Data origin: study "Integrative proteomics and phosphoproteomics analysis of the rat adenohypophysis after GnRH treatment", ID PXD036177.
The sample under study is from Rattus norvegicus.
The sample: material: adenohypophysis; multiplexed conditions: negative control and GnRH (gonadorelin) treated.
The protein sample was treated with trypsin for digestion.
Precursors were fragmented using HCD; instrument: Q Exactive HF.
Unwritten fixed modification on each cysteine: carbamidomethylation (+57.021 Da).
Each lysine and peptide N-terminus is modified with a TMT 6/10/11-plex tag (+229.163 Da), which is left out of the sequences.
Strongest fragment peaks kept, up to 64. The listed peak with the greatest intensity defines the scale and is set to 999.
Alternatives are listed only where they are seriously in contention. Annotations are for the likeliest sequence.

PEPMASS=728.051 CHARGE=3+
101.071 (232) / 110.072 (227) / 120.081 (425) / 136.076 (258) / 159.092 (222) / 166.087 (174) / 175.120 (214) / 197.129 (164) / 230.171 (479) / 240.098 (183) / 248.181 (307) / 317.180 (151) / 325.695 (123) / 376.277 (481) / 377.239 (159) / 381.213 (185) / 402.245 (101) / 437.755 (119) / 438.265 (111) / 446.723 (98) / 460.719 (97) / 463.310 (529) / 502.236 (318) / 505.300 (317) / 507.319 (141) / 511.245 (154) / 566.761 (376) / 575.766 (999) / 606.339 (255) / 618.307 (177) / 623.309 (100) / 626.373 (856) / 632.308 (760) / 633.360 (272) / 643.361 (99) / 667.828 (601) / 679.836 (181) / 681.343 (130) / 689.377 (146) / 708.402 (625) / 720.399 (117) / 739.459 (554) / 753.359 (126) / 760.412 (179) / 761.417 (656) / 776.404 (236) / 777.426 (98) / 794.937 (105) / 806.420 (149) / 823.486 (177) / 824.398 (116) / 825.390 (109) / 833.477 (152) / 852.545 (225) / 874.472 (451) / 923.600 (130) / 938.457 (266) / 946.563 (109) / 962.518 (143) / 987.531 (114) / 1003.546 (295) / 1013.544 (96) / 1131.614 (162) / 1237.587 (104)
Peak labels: {"y1 +R": 175.120, "y3 +LN": 402.245, "y5 +GF": 606.339, "y7 +AM(+15.99)": 824.398, "y8 +N": 938.457, "b1 +F": 377.239, "b2 +Q": 505.300, "b3 +Q": 633.360, "b4 +Q": 761.417, "b6 +LE": 1003.546, "b7 +Q": 1131.614, "y6-CH4SO": 689.377, "y7-CH4SO": 760.412, "Q immonium": 101.071, "F immonium": 120.081, "whole tag": 230.171}
Possible identities: {"FQQQLEQLNAM(+15.99)GFLNR": 0.99}
Modified residues: oxidation on M11
Molecular formula: C93[13C]4H153N26[15N]O28S
Explained intensity: 26%
Source protein: Ubiquilin 2 (Ubqln2, D4AA63)
Residues the ladder does not order: L5-E6, A10-M11, G12-F13, L14-N15